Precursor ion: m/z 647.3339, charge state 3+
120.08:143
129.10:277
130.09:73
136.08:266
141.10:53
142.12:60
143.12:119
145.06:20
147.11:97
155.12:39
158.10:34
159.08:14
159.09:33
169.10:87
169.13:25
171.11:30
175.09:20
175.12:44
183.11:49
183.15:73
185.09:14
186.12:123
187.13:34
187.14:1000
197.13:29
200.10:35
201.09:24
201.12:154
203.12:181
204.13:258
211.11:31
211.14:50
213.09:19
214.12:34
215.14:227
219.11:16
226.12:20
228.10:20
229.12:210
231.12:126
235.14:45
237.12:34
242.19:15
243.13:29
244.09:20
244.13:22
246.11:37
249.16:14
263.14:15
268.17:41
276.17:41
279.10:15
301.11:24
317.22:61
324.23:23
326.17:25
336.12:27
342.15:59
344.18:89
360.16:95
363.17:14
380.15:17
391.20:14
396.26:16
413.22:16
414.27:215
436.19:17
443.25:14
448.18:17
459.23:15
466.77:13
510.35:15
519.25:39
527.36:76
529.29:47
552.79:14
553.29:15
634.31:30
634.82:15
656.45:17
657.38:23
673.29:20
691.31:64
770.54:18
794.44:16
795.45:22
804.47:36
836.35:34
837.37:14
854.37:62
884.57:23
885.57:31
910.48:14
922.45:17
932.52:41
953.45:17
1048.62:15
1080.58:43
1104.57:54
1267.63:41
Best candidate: TIEVMVYGDGAFKDPIGK
Match confidence: 99%
Calculated monoisotopic mass: 1938.9761 Da | Precursor mass error: +1.9 ppm | Source protein: Coenzyme F420:L-glutamate ligase-like domain-containing protein (TDE_0120, Q73RG8) | Position in protein: 275-292 | Organism: Treponema denticola | Observed mass: 1938.980 Da
Matched peaks: 187.14 (a2+), 129.10 (y1-H2O+), 136.08 (immonium Y), 204.13 (y2+), 215.14 (b2+), 414.27 (y4+), 229.12 (internal EV), 203.12 (internal VM-CO), 201.12 (internal EV-CO), 120.08 (immonium F), 231.12 (internal VM), 186.12 (y2-H2O+), 143.12 (internal IG-CO), 147.11 (y1+), 360.16 (internal EVM), 344.18 (b3+), 130.09 (y1-NH3+), 183.15 (internal PI-CO), 317.22 (y3+), 342.15 (internal EVM-H2O), 1104.57 (y11+), 211.14 (internal PI), 529.29 (y5+), 235.14 (internal VY-CO), 1267.63 (y12+), 276.17 (internal FK), 932.52 (y9+), 268.17 (internal PIG), 804.47 (y7+), 187.13 (y2-H2O+ 13C), 211.11 (internal EV-H2O), 634.31 (y12++), 171.11 (internal IG), 243.13 (internal IE), 197.13 (b2-H2O+), 336.12 (internal YGD), 326.17 (b3-H2O+), 301.11 (internal GDGA), 244.13 (internal KD), 244.09 (internal DGA), 213.09 (internal DP), 219.11 (internal AF), 396.26 (y4-H2O+), 459.23 (internal EVMV), 553.29 (y11++ 13C), 263.14 (internal VY), 391.20 (internal FKD), 552.79 (y11++), 185.09 (internal DP-CO), 443.25 (b4+), 466.77 (y9++)

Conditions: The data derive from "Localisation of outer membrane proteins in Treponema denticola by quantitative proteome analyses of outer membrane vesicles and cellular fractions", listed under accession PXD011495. Origin (species): Treponema denticola ATCC 35405. Protease: trypsin. Spectra were acquired on Q Exactive.